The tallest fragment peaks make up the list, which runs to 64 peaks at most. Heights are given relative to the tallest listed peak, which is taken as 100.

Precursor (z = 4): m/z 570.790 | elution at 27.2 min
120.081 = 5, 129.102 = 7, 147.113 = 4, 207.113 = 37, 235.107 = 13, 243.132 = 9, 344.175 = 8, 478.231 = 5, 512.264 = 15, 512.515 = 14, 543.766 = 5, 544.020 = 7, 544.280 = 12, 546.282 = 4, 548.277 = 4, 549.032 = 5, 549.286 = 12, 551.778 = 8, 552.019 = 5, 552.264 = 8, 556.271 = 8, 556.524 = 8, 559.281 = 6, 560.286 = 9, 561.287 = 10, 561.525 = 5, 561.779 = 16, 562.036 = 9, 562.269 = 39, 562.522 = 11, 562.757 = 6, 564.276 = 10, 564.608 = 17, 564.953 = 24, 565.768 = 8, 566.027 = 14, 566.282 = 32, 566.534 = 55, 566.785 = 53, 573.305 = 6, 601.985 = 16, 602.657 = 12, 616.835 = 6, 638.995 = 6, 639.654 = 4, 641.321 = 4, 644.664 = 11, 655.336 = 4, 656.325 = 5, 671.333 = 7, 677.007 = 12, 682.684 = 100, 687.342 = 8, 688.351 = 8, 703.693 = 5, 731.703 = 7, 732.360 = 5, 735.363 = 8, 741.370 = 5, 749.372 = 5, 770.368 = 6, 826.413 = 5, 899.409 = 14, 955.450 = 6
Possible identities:
* SFNQSSHFITHQRIHLGDR, probable, 90%
Mods: none
Cleavages seen: 5 of 18
Observed mass: 2279.131 Da
Residues whose order the peaks leave open: S5-I9, T10-R19
Annotated peaks:
120.08  immonium F
207.11  a(2)
235.11  b(2)
512.26  y(17) 4+
512.52  y(17) 4+ iso1
549.03  y(18) 4+
549.29  y(18) 4+ iso1
566.28  p-H2O 4+
566.53  p-NH3 4+
566.79  p-NH3 4+ iso1
601.99  y(15) 3+
616.84  y(10) 2+
644.66  y(16) 3+
682.68  y(17) 3+
731.70  y(18) 3+

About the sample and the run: Sample conditions: run type: standard. Fragment ions were generated by HCD. Material: synthetic peptides.